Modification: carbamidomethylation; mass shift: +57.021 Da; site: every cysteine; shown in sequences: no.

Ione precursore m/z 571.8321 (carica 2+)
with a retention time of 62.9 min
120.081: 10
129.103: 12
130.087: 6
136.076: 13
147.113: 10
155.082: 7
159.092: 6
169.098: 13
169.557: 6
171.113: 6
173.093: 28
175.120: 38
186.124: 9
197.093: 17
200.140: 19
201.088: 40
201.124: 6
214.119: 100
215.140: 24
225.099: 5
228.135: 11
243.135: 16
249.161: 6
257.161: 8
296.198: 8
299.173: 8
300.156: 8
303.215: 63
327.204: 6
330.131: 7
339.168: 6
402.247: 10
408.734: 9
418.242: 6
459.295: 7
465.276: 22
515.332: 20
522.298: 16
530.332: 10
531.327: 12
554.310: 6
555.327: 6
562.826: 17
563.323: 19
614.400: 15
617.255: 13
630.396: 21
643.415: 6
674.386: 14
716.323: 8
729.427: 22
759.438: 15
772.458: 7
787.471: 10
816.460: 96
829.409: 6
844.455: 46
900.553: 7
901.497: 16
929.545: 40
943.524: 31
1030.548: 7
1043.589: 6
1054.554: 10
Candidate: VNIGEVLDKR (near certain)
Formula: C49H87N15O16 | Calculated monoisotopic mass: 1141.6455 Da | Intensity explained: 52% | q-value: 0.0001 | Protein match: Serine/threonine-protein kinase PRP4 homolog (PRP4K, Q13523) | Position in protein: 677-686 | Protein's organism: Homo sapiens
Ion assignments:
m/z 171.113: internal-IG
m/z 175.120: y1
m/z 186.124: a2
m/z 197.093: b2-NH3
m/z 200.140: internal-NI-CO
m/z 214.119: b2
m/z 228.135: internal-NI
m/z 300.156: internal-IGE
m/z 303.215: y2
m/z 327.204: b3
m/z 408.734: y7++
m/z 418.242: y3
m/z 465.276: y8++
m/z 522.298: y9++
m/z 531.327: y4
m/z 562.826: parent-H2O++
m/z 563.323: parent-NH3++
m/z 630.396: y5
m/z 759.438: y6
m/z 816.460: y7
m/z 929.545: y8
m/z 1043.589: y9

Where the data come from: This one is from Homo sapiens. Recorded for this sample: strain: A375 melanoma cell line; material: cells; extract: streptavidin enrichment of biotinylated proteins. The peptides come from proteins digested with trypsin. Run on Q Exactive, fragmented with HCD.